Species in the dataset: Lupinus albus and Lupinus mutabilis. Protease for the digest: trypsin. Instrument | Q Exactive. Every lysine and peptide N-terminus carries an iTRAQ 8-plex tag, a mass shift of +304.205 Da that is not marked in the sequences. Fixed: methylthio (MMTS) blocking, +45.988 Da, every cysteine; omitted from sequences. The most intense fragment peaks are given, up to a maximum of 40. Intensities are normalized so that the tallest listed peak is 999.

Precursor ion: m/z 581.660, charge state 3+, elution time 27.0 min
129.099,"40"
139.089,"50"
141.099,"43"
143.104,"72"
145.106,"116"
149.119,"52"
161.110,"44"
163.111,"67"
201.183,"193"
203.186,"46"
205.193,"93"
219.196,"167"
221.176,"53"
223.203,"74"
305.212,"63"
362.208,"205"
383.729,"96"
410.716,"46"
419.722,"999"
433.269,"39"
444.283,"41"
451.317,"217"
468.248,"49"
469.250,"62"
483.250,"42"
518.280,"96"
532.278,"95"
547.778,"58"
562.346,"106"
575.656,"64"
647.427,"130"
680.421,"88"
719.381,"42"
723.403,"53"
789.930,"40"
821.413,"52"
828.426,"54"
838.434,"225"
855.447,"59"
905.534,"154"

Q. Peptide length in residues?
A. 9 amino acid residues.

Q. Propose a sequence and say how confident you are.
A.
1) RFDDPQTQK - confident

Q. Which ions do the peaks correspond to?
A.
305.212: tag ion
362.208: b3++
410.716: b4-H2O++
419.722: b4++
451.317: y1
468.248: b5++
532.278: b6++
562.346: y2-NH3
575.656: precursor-H2O+++
680.421: y3
723.403: b3
821.413: b4-NH3
838.434: b4
905.534: y5

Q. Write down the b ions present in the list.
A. b3, b4, b5 and b6.